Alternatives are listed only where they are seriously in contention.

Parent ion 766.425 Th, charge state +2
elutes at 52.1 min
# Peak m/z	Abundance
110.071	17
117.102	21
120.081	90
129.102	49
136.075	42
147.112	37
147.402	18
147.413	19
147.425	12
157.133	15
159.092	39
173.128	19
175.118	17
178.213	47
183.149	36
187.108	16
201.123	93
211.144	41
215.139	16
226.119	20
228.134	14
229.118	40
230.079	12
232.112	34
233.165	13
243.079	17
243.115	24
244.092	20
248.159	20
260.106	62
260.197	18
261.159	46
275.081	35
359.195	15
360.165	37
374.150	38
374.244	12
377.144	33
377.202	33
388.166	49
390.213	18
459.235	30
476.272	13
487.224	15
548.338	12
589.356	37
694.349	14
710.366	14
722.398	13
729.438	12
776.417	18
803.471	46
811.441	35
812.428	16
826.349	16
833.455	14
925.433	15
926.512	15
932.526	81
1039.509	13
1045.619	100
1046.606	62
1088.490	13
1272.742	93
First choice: VC[+57.0215]GGILETILVETK 99%
Modifications: carbamidomethylation on C2; Chemical formula: C67H118N16O22S; Monoisotopic mass: 1530.8327 Da; Matched intensity: 44%; Cleavages seen: 10 of 13; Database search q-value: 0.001; Neutral mass: 1530.835 Da; Termini: one end was not made by the enzyme
Matched peaks: y1 = 147.112 | y2 = 248.159 | y3 = 377.202 | y4 = 476.272 | y5 = 589.356 | y7 = 803.471 | y8 = 932.526 | y9 = 1045.619 | y12 = 1272.742 | b2 = 260.106 | b4 = 374.150 | b5 = 487.224 | y1-H2O = 129.102 | y3-H2O = 359.195 | a2 = 232.112 | a5 = 459.235 | internal GGI = 228.134 | internal C[+57.0215]GG = 275.081 | internal C[+57.0215]GGI = 388.166 | y9 isotope = 1046.606

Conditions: The sample: run type: standard; material: synthetic tryptic peptide pool. Spectra from Orbitrap Fusion ETD, fragmentation method HCD. Material: synthetic peptides.